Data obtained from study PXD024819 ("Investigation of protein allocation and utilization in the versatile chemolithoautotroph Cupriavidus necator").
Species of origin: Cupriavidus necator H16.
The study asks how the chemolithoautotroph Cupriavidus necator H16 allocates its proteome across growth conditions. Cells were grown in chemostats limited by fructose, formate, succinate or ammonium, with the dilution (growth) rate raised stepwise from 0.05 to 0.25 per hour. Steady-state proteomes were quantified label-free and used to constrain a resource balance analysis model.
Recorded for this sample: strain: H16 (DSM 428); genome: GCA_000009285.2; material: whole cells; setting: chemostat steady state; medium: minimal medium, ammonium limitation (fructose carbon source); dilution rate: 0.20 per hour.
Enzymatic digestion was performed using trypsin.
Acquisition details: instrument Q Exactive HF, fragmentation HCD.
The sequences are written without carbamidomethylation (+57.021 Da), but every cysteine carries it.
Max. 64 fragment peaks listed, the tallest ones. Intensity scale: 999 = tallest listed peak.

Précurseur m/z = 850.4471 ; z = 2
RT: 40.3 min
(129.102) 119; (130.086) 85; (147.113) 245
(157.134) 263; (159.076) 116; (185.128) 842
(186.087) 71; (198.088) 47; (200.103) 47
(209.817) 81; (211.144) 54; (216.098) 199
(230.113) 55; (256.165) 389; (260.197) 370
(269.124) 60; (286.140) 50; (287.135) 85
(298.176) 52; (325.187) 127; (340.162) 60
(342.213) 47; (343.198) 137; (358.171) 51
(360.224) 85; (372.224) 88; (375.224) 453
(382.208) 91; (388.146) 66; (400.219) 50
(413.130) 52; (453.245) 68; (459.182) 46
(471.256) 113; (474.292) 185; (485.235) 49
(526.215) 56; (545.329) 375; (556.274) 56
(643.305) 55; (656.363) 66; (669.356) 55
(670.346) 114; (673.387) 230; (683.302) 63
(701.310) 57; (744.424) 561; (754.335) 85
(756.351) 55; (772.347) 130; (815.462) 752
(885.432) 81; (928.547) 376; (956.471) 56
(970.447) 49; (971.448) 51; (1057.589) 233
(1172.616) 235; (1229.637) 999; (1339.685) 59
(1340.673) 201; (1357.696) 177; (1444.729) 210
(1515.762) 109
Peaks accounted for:
ion	m/z
y_1 +K	147.113
y_2 +I	260.197
y_3 +D	375.224
y_4 +V	474.292
y_5 +A	545.329
y_6 +Q	673.387
y_7 +A	744.424
y_8 +A	815.462
y_9 +L	928.547
y_10 +E	1057.589
y_11 +D	1172.616
y_12 +G	1229.637
y_13 +Q	1357.696
y_14 +S	1444.729
y_15 +A	1515.762
b_2 +LA	185.128
b_3 +A	256.165
b_4 +S	343.198
b_5 +Q	471.256
b_7 +GD	643.305
b_8 +E	772.347
b_9 +L	885.432
b_10 +A	956.471
y_1-H2O	129.102
y_1-NH3	130.086
y_6-NH3	656.363
y_13-H2O	1339.685
y_13-NH3	1340.673
y_13-H2O(2+)	670.346
b_4-H2O	325.187
b_5-H2O	453.245
b_8-H2O	754.335
a_2	157.134
int. AS	159.076
int. QG	186.087
int. SQ-H2O	198.088
int. AQ	200.103
int. SQ	216.098
int. AAS	230.113
int. ASQ-H2O	269.124
int. AVD	286.140
int. ASQ	287.135
int. AASQ	358.171
int. SQGD	388.146
Call: LAASQGDELAAQAVDIK (confidence 99%)
Modified residues: none
Share of listed intensity explained: 89%
Bond coverage: 15 of 16
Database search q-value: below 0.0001